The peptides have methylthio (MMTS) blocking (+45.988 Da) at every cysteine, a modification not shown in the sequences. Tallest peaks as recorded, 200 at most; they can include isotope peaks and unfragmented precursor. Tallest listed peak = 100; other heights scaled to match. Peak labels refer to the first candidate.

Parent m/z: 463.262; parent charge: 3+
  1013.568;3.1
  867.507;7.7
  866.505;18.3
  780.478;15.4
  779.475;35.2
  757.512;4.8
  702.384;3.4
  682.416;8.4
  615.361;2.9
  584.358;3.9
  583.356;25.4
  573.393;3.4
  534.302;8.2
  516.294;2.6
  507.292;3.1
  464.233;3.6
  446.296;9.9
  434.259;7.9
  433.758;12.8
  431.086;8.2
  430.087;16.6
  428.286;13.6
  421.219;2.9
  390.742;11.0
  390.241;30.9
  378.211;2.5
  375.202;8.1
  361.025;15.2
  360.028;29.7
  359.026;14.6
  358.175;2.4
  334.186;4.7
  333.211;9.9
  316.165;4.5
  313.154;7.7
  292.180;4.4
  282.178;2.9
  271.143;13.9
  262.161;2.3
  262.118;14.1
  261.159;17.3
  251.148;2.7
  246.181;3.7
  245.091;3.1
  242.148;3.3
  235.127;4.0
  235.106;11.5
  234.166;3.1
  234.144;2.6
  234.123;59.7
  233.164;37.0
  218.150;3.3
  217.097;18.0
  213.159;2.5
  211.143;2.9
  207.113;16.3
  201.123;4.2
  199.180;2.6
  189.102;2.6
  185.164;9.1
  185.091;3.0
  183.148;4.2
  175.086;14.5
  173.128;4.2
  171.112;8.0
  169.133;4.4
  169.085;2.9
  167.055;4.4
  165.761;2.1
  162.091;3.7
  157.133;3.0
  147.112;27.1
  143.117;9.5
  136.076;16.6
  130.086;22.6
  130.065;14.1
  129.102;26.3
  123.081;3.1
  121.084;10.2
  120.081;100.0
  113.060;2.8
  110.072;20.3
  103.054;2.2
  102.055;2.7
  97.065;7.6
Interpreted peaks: y1 +K (147.112); y2 +V (246.181); y3 +S (333.211); y4 +I (446.296); y5 +H (583.356); y5²⁺ (292.180); y6 +V (682.416); y7 +P (779.475); y7²⁺ (390.241); y8 +S (866.505); y8²⁺ (433.758); y9 +F (1013.568); y9²⁺ (507.292); b2 +NF (262.118); b3 +L (375.202); y1-H2O (129.102); y1-NH3 (130.086); y4-H2O (428.286); b2-NH3 (245.091); b3-NH3 (358.175); a2 (234.123); internal IS-CO (173.128); internal SP (185.091); internal IS (201.123); internal FS-CO (207.113); internal FS-H2O (217.097); internal FL-CO (233.164); internal FS (235.106); internal HI (251.148); internal FL (261.159); internal PVH (334.186); internal SPVH (421.219); internal PVHIS (534.302); H immonium (110.072); F immonium (120.081); F immonium M+1 (121.084); internal FL-CO M+1 (234.166); internal FL M+1 (262.161); y7²⁺ M+1 (390.742); y8²⁺ M+1 (434.259); y5 M+1 (584.358); y7 M+1 (780.478); y8 M+1 (867.507)
Leading candidate: NFLFSPVHISVK 0.99
Mods: none
Calculated monoisotopic mass: 1386.7660 Da
Intensity explained: 70%
Organism: Saccharomyces cerevisiae

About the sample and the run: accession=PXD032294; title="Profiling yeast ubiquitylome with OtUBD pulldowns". Origin (species): Saccharomyces cerevisiae. Sample details: material: whole cell lysate, affinity pulldown eluate; medium: YPD; time: mid-exponential phase. Enzyme used for proteolysis: trypsin. Acquisition instrument: Q Exactive.